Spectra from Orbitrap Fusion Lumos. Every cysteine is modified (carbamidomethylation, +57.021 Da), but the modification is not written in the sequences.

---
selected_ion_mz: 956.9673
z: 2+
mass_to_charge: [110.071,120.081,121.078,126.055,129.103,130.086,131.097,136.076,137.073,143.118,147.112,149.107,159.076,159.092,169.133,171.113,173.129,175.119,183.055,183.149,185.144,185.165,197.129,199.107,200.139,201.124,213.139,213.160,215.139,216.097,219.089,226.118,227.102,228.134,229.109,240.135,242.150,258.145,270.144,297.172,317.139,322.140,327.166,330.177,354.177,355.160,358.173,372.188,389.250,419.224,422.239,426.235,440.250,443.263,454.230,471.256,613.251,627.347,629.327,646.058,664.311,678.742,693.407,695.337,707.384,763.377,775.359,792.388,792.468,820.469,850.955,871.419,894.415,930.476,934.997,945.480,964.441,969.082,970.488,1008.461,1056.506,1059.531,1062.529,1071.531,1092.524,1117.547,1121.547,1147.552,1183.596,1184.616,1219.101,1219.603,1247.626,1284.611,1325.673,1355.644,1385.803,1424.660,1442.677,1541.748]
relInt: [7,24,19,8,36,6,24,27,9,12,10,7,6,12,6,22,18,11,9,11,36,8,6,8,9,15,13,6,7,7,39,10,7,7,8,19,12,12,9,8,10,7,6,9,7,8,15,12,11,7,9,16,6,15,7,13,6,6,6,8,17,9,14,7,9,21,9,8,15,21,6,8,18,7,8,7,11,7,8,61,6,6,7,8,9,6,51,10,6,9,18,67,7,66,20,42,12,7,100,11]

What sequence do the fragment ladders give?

The precursor ion at m/z 956.9673 carries charge 2+, so its neutral mass is 1911.920 Da.

y ions read from the C-terminal end; the starting point is water plus a proton (19.018):
y1 175.119: +156.101 = R
y3 389.250: +214.131 = a gap consistent with L/I + T
y5 664.311: +275.061 = a gap consistent with C(+57.02) + D
y6 763.377: +99.066 = V
y7 894.415: +131.038 = M
y8 1008.461: +114.046 = N
y9 1121.547: +113.086 = L/I
y10 1284.611: +163.064 = Y
y11 1355.644: +71.033 = A
y12 1442.677: +87.033 = S
y13 1541.748: +99.071 = V
MH+ - last y ion: 371.18 = an open gap

We read the b series from the N-terminus, starting from a proton (1.007):
b2 171.113: +170.106 = a gap consistent with A + V, or G + L/I
b3 258.145: +87.032 = S
b4 372.188: +114.043 = N
b5 471.256: +99.068 = V
b7 629.327: +158.071 = a gap consistent with A + S, or G + T
b8 792.388: +163.061 = Y

So far the sequence reads [gap 170.106]SNVSAYLNMV[gap 275.061][gap 214.131]R, with masses in place of the unread parts. L = Leu or Ile.

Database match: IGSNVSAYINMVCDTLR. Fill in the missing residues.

170.106 Da is IG, whose residues add up to 170.106.
275.061 Da is C[+57.0215]D, whose residues add up to 275.058.
214.131 Da is TL, whose residues add up to 214.132.
Total: 1911.918 Da calculated, 1911.920 Da from the precursor.

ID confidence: 0.99
Fragment matches: 136.076 -> imm Y, 143.118 -> a2, 171.113 -> b2, 175.119 -> y1, 240.135 -> b3-18, 258.145 -> b3, 322.140 -> SAY internal, 354.177 -> b4-18, 355.160 -> b4-17, 358.173 -> GSNV internal, 372.188 -> b4, 389.250 -> y3, 443.263 -> a5, 454.230 -> b5-17, 471.256 -> b5, 629.327 -> b7, 664.311 -> y5, 763.377 -> y6, 775.359 -> b8-17, 792.388 -> b8, 894.415 -> y7, 1008.461 -> y8, 1121.547 -> y9, 1284.611 -> y10, 1355.644 -> y11, 1424.660 -> y12-18, 1442.677 -> y12, 1541.748 -> y13